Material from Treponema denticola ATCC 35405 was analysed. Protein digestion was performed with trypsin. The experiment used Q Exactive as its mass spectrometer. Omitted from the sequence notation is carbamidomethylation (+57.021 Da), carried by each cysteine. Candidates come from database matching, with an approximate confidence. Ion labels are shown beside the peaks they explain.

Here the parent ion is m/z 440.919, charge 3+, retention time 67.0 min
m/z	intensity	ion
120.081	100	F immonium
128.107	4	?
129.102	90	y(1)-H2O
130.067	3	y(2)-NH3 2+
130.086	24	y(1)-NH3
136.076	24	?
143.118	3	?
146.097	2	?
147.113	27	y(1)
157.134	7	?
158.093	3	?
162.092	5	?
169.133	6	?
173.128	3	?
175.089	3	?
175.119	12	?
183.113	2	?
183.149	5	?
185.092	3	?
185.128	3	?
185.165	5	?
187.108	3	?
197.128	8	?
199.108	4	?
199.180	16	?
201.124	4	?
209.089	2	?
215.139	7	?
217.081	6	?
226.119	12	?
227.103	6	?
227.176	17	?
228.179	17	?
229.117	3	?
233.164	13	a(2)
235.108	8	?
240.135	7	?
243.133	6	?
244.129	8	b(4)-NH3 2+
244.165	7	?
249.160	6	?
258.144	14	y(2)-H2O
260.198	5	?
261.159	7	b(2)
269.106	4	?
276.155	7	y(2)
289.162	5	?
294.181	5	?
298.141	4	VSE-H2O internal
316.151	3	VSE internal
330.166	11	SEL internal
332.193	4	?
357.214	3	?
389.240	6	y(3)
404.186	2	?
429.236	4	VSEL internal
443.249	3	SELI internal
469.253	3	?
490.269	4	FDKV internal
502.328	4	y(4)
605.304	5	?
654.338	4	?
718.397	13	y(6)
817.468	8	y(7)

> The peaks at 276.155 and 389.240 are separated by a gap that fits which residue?
Spacing 113.085 -> leucine or isoleucine (L/I), residue mass 113.084.

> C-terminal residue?
Lysine, written K.

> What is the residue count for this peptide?
The peptide has 11 residues.

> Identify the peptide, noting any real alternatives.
{"IFDKVSELIEK": "99%"}

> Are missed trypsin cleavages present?
The count is 1, after K4.

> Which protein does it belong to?
Crossover junction endodeoxyribonuclease RuvC (ruvC, Q73LJ8), residues 62 to 72.

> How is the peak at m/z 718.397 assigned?
That peak, m/z 718.397, is y(6): the last 6 residues (SELIEK), charge 1+.